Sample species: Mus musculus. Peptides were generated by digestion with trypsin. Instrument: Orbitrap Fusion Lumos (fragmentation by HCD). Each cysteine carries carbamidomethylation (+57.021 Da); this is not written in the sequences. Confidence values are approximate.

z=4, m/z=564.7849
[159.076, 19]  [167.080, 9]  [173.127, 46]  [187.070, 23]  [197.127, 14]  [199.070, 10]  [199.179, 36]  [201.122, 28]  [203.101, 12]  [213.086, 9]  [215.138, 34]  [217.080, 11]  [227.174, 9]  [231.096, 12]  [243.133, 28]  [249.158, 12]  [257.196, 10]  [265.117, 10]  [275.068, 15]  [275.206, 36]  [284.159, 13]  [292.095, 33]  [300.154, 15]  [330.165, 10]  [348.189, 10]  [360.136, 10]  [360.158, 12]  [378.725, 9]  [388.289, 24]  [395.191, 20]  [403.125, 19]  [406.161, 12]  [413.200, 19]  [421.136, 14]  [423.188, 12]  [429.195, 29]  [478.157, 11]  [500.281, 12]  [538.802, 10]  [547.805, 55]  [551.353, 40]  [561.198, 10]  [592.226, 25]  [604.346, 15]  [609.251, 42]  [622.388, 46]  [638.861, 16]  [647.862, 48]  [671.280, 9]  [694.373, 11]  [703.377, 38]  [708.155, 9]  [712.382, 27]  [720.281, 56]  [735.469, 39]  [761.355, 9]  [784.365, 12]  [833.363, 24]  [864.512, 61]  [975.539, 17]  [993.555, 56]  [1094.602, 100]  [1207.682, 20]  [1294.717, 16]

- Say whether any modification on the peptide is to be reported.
  Yes. Modification list: dioxidation on M5.

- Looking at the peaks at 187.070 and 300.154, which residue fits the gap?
  The peaks are 113.084 apart, matching leucine or isoleucine (L/I) with residue mass 113.084.

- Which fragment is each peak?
  275.206 [y2]; 388.289 [y3]; 551.353 [y4]; 622.388 [y5]; 735.469 [y6]; 864.512 [y7]; 993.555 [y8]; 1094.602 [y9]; 547.805 [y9²⁺]; 1207.682 [y10]; 604.346 [y10²⁺]; 1294.717 [y11]; 647.862 [y11²⁺]; 712.382 [y12²⁺]; 187.070 [b2]; 300.154 [b3]; 429.195 [b4]; 592.226 [b5]; 720.281 [b6]; 833.363 [b7]; 257.196 [y2-H2O]; 975.539 [y8-H2O]; 538.802 [y9-H2O²⁺]; 638.861 [y11-H2O²⁺]; 703.377 [y12-H2O²⁺]; 159.076 [a2]; 173.127 [SL-CO internal]; 197.127 [LT-H2O internal]; 199.070 [ES-H2O internal]; 201.122 [SL internal]; 203.101 [TE-CO internal]; 213.086 [TE-H2O internal]; 215.138 [LT internal]; 217.080 [ES internal]; 231.096 [TE internal]; 243.133 [LE internal]; 292.095 [M[+31.9898]Q internal]; 330.165 [IES internal]; 348.189 [LAY internal]; 360.136 [TEE internal]; 403.125 [EM[+31.9898]Q-H2O internal]; 406.161 [LEM[+31.9898] internal]; 421.136 [EM[+31.9898]Q internal]

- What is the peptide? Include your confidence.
  ADLEM[+31.9898]QIESLTEELAYLKK
Probability correct: 0.90